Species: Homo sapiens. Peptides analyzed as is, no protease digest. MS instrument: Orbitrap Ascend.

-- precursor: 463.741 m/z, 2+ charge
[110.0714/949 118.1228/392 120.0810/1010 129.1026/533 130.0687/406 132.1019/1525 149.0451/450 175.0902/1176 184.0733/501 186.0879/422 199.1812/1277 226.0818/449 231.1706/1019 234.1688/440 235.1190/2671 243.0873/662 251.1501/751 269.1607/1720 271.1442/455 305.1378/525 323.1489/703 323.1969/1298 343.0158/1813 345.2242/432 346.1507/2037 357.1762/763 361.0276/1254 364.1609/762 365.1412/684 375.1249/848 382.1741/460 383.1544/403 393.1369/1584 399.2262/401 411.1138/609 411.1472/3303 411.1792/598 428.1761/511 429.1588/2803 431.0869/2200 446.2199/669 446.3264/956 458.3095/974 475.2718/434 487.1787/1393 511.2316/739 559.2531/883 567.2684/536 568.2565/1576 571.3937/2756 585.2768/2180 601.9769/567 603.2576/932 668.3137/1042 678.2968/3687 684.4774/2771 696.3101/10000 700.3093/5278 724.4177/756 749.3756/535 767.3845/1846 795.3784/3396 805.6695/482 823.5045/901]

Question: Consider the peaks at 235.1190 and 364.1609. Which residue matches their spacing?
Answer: Gap: 129.0419 | Match: glutamate (E) | Residue mass: 129.0426

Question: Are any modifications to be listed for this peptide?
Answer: No, none.

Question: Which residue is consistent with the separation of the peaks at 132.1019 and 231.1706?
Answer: Spacing 99.0687 -> valine (V), residue mass 99.0684.

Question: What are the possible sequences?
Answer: HPEFGQVL - 99%

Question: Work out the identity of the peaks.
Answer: 132.1019 (y(1)); 231.1706 (y(2)); 235.1190 (b(2)); 364.1609 (b(3)); 511.2316 (b(4)); 568.2565 (b(5)); 696.3101 (b(6)); 795.3784 (b(7)); 399.2262 (y(4)-NH3); 346.1507 (b(3)-H2O); 678.2968 (b(6)-H2O); 668.3137 (a(6)); 767.3845 (a(7)); 559.2531 (internal PEFGQ); 110.0714 (imm H); 120.0810 (imm F)

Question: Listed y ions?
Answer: y1 and y2.